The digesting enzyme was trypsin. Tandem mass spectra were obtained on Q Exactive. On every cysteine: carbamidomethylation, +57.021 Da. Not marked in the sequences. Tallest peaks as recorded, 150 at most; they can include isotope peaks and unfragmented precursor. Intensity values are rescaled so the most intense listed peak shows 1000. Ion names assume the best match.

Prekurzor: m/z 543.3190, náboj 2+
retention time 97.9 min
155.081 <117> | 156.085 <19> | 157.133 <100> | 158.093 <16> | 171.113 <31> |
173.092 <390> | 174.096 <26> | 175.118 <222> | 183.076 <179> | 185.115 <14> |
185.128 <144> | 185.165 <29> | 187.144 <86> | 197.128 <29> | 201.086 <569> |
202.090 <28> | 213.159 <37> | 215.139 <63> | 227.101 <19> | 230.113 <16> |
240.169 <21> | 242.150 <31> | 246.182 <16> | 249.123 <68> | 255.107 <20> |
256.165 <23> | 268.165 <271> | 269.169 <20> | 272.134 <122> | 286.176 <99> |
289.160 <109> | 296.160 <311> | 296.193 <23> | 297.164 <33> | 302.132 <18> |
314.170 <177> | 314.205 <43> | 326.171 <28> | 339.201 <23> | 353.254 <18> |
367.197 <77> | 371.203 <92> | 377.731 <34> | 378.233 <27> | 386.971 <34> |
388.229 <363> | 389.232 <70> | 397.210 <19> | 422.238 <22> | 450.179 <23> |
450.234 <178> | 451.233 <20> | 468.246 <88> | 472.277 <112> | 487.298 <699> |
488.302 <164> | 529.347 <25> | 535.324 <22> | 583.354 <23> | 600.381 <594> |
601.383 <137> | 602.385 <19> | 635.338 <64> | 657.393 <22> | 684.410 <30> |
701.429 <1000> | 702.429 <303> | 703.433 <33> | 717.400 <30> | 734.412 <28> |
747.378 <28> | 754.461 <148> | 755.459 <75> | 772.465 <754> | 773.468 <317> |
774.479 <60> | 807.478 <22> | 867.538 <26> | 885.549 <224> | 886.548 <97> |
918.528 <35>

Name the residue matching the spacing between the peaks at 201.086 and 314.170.
The step is 113.084; leucine or isoleucine (L/I) has residue mass 113.084 and matches it.

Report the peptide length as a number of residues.
Its length is 10 residues.

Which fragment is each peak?
| m/z | ion |
|---|---|
| 175.118 | y1 |
| 289.160 | y2 |
| 388.229 | y3 |
| 487.298 | y4 |
| 600.381 | y5 |
| 701.429 | y6 |
| 772.465 | y7 |
| 885.549 | y8 |
| 201.086 | b2 |
| 314.170 | b3 |
| 158.093 | y1-NH3 |
| 272.134 | y2-NH3 |
| 371.203 | y3-NH3 |
| 583.354 | y5-NH3 |
| 754.461 | y7-H2O |
| 377.731 | y7-H2O^2 |
| 867.538 | y8-H2O |
| 183.076 | b2-H2O |
| 296.160 | b3-H2O |
| 367.197 | b4-H2O |
| 468.246 | b5-H2O |
| 173.092 | a2 |
| 286.176 | a3 |
| 157.133 | internal AL-CO |
| 185.128 | internal AL |
| 185.165 | internal LV-CO |
| 187.144 | internal TL-CO |
| 197.128 | internal TL-H2O |
| 213.159 | internal LV |
| 215.139 | internal TL |
| 256.165 | internal ALA |
| 314.205 | internal TLV |
| 174.096 | a2 iso1 |
| 202.090 | b2 iso1 |
| 297.164 | b3-H2O iso1 |
| 378.233 | y7-H2O^2 iso1 |
| 389.232 | y3 iso1 |
| 488.302 | y4 iso1 |
| 601.383 | y5 iso1 |
| 602.385 | y5 iso2 |
| 702.429 | y6 iso1 |
| 703.433 | y6 iso2 |
| 755.459 | y7-H2O iso1 |
| 773.468 | y7 iso1 |
| 774.479 | y7 iso2 |
| 886.548 | y8 iso1 |

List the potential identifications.
1) EALATLVVNR (0.99)

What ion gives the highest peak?
The peak at m/z 701.429 is assigned to y6, which represents the last 6 residues (TLVVNR), charge 1+.